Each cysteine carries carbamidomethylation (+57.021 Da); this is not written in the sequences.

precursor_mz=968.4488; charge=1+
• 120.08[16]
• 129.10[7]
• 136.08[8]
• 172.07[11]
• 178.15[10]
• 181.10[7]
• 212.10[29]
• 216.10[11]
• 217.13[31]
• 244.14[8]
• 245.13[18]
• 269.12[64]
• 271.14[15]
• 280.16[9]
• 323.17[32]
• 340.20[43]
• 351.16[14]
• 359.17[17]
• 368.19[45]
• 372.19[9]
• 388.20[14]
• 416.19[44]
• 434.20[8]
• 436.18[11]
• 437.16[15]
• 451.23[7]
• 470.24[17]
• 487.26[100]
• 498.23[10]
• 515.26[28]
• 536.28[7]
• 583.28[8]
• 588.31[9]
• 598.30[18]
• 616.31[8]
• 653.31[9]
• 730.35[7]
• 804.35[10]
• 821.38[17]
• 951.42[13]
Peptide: FPNGVTNGY
Certainty: very strong
PTMs: none
Monoisotopic mass: 967.4399 Da
Precursor mass error: +1.6 ppm
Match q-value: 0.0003
Order taken from the database: G8-Y9
Ion assignments:
| m/z | ion |
|---|---|
| 487.26 | a5+ |
| 269.12 | internal PNG |
| 368.19 | internal PNGV |
| 416.19 | b4+ |
| 217.13 | a2+ |
| 515.26 | b5+ |
| 598.30 | b6-H2O+ |
| 245.13 | b2+ |
| 821.38 | y8+ |
| 359.17 | b3+ |
| 120.08 | F immonium |
| 271.14 | internal NGV |
| 437.16 | y4-NH3+ |
| 388.20 | a4+ |
| 951.42 | parent-NH3+ |
| 436.18 | y4-H2O+ |
| 804.35 | y8-NH3+ |
| 498.23 | b5-NH3+ |
| 372.19 | internal NGVT |
| 588.31 | a6+ |
| 616.31 | b6+ |
| 583.28 | internal PNGVTN |
| 136.08 | Y immonium |
| 730.35 | b7+ |

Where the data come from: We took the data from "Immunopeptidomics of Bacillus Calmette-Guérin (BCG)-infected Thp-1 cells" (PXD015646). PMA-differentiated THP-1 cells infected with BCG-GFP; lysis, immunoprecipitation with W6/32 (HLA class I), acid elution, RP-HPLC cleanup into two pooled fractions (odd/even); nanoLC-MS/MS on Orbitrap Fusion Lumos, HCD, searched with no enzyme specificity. The sample: organism: Homo sapiens infected with Mycobacterium bovis BCG; strain: THP-1; material: macrophage-like cells (PMA-differentiated); treatment: infection with BCG-GFP; extract: HLA class I-bound peptides (W6/32 immunoprecipitation); fraction: pooled odd HPLC fractions. Note that the peptides were measured with no protease digestion. Spectra from Orbitrap Fusion Lumos.